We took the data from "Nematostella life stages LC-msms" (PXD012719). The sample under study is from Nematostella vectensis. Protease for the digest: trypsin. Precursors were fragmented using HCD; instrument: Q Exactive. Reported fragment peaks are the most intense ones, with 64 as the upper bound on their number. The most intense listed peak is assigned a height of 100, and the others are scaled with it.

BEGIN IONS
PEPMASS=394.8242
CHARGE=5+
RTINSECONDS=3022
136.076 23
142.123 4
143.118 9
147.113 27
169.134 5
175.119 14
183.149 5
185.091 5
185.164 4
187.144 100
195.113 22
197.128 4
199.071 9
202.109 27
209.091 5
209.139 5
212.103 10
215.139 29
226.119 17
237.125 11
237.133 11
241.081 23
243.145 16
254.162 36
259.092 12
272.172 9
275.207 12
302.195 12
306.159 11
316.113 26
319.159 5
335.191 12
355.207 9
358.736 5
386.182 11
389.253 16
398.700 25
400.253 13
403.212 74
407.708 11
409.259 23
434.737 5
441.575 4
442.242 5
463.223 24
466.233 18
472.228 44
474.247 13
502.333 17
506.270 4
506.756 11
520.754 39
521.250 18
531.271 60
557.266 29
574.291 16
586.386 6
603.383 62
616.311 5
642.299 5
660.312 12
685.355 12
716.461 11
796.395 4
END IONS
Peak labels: 147.113 [y1 +K], 275.207 [y2 +K], 389.253 [y3 +N], 502.333 [y4 +L], 603.383 [y5 +T], 302.195 [y5²⁺], 716.461 [y6 +L], 358.736 [y6²⁺], 409.259 [y7²⁺ +T], 254.162 [b2 +RP], 355.207 [b3 +T], 442.242 [b4 +S], 557.266 [b5 +D], 685.355 [b6 +K], 407.708 [b7²⁺ +E], 472.228 [b8²⁺ +E], 520.754 [b9²⁺ +P], 400.253 [y7-H2O²⁺], 237.133 [b2-NH3], 796.395 [b7-H2O], 398.700 [b7-H2O²⁺], 463.223 [b8-H2O²⁺]
Peptide call: RPTSDKEEPLTLTLNKK
Estimated confidence: 99%
Other candidates: none in contention
Chemical formula: C85H148N24O29; Precursor error: +0.1 ppm; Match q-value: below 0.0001; Source protein: Calponin-homology (CH) domain-containing protein (NEMVEDRAFT_v1g239614, A7RNL3); Species: Nematostella vectensis; Residues whose order the peaks leave open: R1-P2